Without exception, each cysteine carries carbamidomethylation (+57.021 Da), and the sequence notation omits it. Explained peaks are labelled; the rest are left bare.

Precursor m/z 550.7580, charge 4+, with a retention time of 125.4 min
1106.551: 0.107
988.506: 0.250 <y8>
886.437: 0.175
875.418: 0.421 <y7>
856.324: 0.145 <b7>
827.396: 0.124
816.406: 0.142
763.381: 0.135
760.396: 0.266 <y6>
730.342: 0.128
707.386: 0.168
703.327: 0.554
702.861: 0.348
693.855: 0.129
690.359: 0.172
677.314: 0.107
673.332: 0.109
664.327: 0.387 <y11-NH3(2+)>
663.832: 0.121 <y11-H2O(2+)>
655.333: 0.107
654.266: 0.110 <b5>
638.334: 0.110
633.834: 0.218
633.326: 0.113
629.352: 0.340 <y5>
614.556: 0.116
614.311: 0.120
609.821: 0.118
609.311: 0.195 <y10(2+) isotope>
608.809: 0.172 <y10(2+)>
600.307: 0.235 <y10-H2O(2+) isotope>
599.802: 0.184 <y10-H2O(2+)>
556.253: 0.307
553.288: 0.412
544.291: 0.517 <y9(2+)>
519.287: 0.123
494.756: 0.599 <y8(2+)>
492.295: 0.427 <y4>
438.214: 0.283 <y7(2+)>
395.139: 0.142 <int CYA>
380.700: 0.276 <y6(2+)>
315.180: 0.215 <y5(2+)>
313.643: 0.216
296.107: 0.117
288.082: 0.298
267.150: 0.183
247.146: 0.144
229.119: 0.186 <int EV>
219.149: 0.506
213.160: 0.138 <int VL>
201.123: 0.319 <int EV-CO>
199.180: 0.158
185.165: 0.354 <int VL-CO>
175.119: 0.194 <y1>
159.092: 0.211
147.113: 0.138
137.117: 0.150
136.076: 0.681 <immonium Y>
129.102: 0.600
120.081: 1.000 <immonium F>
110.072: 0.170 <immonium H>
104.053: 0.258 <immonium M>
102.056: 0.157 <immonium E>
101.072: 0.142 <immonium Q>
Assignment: MKCYASDQEVLDMHGFLR 99%
Formula: C94H146N26O29S3 | Error: +5.3 ppm | Explained intensity: 56% | Protein's organism: Homo sapiens | Order taken from the database: M1-A5, S6-D7, G15-L17

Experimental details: Sample: Homo sapiens. Conditions of this sample: material: FFPE prostate tissue; extract: whole cell protein extract; method: super-SILAC spike-in, SAX fractionation, Q Exactive. Proteins were subjected to digestion with trypsin. Fragmentation used: HCD.